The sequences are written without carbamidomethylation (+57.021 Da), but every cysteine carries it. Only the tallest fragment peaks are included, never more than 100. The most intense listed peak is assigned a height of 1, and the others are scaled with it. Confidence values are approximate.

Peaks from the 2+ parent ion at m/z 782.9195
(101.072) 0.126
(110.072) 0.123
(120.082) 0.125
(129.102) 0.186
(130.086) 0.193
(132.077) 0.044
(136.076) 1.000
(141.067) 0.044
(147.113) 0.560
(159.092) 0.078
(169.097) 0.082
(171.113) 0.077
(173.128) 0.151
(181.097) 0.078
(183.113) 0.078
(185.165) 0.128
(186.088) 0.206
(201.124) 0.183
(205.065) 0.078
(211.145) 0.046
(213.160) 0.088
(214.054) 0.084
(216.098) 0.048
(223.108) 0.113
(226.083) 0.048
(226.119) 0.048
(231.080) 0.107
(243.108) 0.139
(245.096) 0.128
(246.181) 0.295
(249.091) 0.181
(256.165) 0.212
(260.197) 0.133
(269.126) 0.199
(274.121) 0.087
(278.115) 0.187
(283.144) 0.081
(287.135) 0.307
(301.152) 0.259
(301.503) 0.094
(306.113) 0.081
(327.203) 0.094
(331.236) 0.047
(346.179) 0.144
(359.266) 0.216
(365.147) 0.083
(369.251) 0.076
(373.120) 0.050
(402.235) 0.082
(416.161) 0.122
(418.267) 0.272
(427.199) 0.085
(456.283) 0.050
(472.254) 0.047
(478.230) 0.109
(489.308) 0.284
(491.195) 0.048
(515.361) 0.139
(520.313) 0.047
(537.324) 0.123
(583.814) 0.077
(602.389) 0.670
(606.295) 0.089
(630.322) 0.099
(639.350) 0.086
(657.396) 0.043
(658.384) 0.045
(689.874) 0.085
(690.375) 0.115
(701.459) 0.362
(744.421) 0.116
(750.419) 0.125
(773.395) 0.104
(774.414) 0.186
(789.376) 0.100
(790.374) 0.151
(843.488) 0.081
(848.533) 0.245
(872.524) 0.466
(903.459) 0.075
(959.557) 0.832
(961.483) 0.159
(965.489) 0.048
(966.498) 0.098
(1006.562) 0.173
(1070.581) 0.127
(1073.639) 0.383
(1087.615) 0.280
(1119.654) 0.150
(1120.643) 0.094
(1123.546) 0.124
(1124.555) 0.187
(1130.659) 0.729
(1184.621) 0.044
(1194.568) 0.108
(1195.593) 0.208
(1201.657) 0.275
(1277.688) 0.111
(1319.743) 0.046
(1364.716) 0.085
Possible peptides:
  LSYNQSGNVLASAIK	high, 99%
Monoisotopic mass: 1563.8257 Da | Error: -0.8 ppm | Intensity explained: 47% | Bond coverage: 12 of 14 | Protein: DOP1 leucine zipper like protein B (DOP1B, A0A8V0YPW6) | Observed mass: 1563.824 Da | Residues the ladder does not order: L1-S2, G7-N8
Matched peaks: immonium Y 136.076 | y10 959.557 | y6 602.389 | y1 147.113 | y9 872.524 | y7 701.459 | y5 489.308 | y11 1087.615 | y12 1201.657 | y4 418.267 | y1-NH3 130.086 | internal-YN 278.115 | y1-H2O 129.102 | parent-NH3++ 774.414 | b2 201.124 | a2 173.128 | b3-H2O 346.179 | internal-NQ 243.108 | y2 260.197 | internal-VL-CO 185.165 | y11-NH3 1070.581 | immonium Q 101.072 | b4 478.230 | internal-NVL 327.203 | b5 606.295 | internal-VL 213.160 | y13 1364.716 | internal-SYN 365.147 | b2-H2O 183.113 | internal-QS 216.098 | y3 331.236 | y12-NH3 1184.621

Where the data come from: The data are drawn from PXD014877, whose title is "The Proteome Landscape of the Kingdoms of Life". Sample details: organism: Gallus gallus; fraction: high-pH fraction 7. The proteins were cleaved with trypsin. The measurements used Q Exactive as the mass spectrometer and HCD for fragmentation.